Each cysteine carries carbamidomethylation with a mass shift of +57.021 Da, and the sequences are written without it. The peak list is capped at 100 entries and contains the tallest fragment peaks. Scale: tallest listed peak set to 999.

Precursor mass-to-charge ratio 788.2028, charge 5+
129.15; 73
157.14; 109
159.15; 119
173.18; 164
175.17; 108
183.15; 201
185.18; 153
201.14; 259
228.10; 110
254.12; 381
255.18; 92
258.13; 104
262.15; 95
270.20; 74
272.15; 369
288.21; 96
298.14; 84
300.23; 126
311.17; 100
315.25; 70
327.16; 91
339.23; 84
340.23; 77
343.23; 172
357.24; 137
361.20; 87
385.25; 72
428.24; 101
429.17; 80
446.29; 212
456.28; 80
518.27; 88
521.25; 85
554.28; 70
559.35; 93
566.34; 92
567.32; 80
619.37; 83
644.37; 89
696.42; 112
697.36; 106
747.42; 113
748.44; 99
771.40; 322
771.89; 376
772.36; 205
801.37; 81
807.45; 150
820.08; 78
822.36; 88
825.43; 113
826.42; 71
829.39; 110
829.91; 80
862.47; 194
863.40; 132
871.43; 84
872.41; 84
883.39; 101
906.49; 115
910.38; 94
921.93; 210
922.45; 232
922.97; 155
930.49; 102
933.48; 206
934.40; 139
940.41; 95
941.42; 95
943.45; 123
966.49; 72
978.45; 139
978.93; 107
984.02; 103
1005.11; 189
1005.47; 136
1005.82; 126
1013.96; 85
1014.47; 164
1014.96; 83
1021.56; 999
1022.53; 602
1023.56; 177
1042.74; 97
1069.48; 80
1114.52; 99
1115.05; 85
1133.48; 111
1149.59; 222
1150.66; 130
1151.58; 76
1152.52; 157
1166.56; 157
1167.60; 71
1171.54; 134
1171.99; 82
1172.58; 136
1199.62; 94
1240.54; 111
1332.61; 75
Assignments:
175.17: y1 +R
288.21: y2 +L
446.29: y4 +AS
559.35: y5 +I
696.42: y6 +H
825.43: y7 +E
1021.56: y9 +PV
1149.59: y10 +Q
771.89: y14^2
921.93: y17^2 +GED
978.45: y18^2 +L
1014.47: y19^2 +A
1114.52: y21^2 +SI
1171.54: y22^2 +D
201.14: b2 +LS
272.15: b3 +A
385.25: b4 +L
456.28: b5 +A
157.14: y1-H2O
270.20: y2-H2O
807.45: y7-H2O
906.49: y8-H2O
183.15: b2-H2O
254.12: b3-H2O
173.18: a2
428.24: y4-H2O or a5
159.15: imm. W
826.42: y7 iso1
1022.53: y9 iso1
1150.66: y10 iso1
Possible identities:
1. LSALAEAGVIWVM(ox)THDSIALGEDGPTHQPVEHIASLR: 98%
Modifications: oxidation on M13; Elemental formula: C173H274N48O55S; Theoretical neutral mass: 3935.9840 Da; Mass error: -1.6 ppm; Bonds covered: 18 of 36; Organism: Trichodesmium erythraeum; Measured neutral mass: 3935.978 Da

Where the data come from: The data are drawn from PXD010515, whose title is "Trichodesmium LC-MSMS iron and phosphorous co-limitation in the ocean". The sample under study is from Trichodesmium erythraeum IMS101. Sample details: strain: IMS101. Enzyme used for proteolysis: trypsin. Instrument for these spectra: Orbitrap Fusion. MS2 resolution: low (0.5 m/z tolerance).